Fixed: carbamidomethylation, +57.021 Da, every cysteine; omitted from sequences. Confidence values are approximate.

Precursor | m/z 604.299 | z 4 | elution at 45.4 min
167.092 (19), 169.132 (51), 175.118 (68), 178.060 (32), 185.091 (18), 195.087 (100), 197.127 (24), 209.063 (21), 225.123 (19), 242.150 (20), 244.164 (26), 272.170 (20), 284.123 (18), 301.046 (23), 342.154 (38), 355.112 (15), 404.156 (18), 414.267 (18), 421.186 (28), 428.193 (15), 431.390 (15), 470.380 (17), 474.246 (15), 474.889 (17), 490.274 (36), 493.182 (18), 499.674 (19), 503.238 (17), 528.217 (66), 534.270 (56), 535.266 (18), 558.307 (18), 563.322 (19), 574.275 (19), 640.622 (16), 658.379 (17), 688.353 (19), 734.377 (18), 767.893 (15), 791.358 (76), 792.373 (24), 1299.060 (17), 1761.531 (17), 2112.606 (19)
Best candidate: GHFADPSTKKPEGGTLGAELMDR (0.90)
Modified residues: none; Formula: C103H164N30O35S; Calculated monoisotopic mass: 2413.1696 Da; Explained intensity: 46%; Bonds covered: 8 of 22; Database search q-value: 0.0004; From protein: Light-independent protochlorophyllide reductase subunit B-like C-terminal domain-containing protein (NITMOv2_0362, A0A0K2G763); Location: 300-322; Taxon: Nitrospira moscoviensis; Order not shown by the fragments: G1-H2, A4-D5, P6-K10, P11-L16, G17-E19, M21-D22
Assigned peaks:
b2: 195.087
y7: 791.358
y1: 175.118
b5: 528.217
y4: 534.270
b3: 342.154
y3: 421.186
internal-LGA: 242.150
a2: 167.092
internal-ADP: 284.123
y3-NH3: 404.156
b10++: 535.266
internal-PS: 185.091

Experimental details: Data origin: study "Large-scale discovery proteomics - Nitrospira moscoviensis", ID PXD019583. Source species: Nitrospira moscoviensis. The sample: run type: fraction series; strain: M-1; genome: NZ_CP011801.1; material: cells; medium: NOB mineral salts medium with nitrite; setting: membrane bioreactor, steady state; extract: soluble protein fraction, high pH reversed-phase fractionated; fraction: high pH fraction 4. Protease: trypsin. Data were collected on Q Exactive.